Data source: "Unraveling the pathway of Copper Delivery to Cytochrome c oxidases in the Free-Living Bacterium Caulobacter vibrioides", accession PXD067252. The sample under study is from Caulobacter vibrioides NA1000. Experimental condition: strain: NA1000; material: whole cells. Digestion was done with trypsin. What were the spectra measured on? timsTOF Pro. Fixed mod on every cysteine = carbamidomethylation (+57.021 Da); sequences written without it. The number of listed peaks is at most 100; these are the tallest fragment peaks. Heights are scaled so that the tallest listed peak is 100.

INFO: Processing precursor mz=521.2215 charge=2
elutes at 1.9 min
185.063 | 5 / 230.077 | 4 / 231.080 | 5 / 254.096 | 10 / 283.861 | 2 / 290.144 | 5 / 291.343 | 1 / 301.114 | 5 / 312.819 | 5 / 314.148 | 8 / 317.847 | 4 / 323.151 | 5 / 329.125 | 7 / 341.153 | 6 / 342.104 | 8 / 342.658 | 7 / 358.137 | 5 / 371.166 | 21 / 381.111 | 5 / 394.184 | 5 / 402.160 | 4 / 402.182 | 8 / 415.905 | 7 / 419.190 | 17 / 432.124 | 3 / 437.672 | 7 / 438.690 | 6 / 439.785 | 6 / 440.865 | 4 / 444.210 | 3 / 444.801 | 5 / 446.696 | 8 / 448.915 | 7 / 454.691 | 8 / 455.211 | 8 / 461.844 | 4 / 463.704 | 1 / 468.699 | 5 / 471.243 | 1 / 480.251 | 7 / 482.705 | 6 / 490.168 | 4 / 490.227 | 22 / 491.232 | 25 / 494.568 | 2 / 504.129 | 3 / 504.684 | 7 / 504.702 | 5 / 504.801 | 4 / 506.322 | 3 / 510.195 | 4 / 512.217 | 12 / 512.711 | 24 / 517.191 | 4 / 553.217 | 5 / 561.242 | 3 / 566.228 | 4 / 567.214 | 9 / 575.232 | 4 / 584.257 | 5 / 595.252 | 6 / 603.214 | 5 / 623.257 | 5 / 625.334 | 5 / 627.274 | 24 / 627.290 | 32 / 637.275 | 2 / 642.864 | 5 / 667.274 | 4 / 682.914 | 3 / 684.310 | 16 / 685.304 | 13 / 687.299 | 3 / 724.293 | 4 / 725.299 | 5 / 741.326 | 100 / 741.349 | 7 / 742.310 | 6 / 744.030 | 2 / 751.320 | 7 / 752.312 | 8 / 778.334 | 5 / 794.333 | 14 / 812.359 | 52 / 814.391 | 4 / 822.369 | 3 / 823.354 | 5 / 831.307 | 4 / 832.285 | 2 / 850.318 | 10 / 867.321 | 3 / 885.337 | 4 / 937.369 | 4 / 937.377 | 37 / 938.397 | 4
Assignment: DNAGGHAEDR, 0.99
Modified residues: none | Chemical formula: C39H60N16O18 | Precursor mass error: +1.2 ppm | Backbone bonds with an ion: 9 of 9 | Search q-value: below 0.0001 | From protein: CBS pair-family sensor histidine kinase/receiver domain protein (CCNA_03265, A0A0H3CCV4) | Taxon: Caulobacter vibrioides
Marked peaks: 230.077 (b2+), 290.144 (y2+), 301.114 (b3+), 314.148 (y5++), 342.658 (y6++), 358.137 (b4+), 371.166 (y7++), 402.160 (y3-NH3+), 419.190 (y3+), 463.704 (y9++), 490.227 (y4+), 512.217 (precursor-H2O++), 512.711 (precursor-NH3++), 623.257 (b7+), 627.290 (y5+), 667.274 (y6-NH3+), 684.310 (y6+), 724.293 (y7-NH3+), 741.326 (y7+), 812.359 (y8+), 867.321 (b9+)